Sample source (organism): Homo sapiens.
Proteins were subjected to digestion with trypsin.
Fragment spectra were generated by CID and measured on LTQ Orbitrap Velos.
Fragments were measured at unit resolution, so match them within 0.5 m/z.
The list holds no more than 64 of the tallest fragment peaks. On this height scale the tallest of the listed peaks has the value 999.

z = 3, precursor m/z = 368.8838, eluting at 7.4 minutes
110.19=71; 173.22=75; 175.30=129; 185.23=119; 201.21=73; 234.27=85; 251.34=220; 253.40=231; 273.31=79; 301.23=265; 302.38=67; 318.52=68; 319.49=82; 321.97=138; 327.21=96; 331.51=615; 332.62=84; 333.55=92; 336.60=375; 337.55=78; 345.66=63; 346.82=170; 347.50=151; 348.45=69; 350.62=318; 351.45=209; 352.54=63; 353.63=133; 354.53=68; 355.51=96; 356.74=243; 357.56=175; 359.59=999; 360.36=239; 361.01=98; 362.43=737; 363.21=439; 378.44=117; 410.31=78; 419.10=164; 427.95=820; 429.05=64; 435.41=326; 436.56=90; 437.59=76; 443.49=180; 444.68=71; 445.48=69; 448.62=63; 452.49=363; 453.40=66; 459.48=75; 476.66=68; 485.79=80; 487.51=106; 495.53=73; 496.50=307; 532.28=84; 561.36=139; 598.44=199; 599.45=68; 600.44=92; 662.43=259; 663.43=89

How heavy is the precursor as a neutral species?
The calculation (m/z − 1.00728) × 3 returns 1103.630 Da.

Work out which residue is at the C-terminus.
Lysine, K.

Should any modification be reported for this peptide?
Yes; a heavy SILAC label on K10.

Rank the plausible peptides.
{"IHVLHHGTGK[+6.0201]": "95%"}

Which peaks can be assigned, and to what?
253.40 = y5(2+); 321.97 = y6(2+); 378.44 = y7(2+); 427.95 = y8(2+); 496.50 = y9(2+); 331.51 = y9(3+); 251.34 = b2; 600.44 = b5; 476.66 = b9(2+); 110.19 = imm. H

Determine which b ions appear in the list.
b2, b5 and b9.

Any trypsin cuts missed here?
There are none.

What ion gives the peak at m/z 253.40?
Ion: y5(2+). m/z: 253.40. Corresponds to the last 5 residues (HGTGK), charge 2+.

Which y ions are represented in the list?
y5, y6, y7, y8 and y9.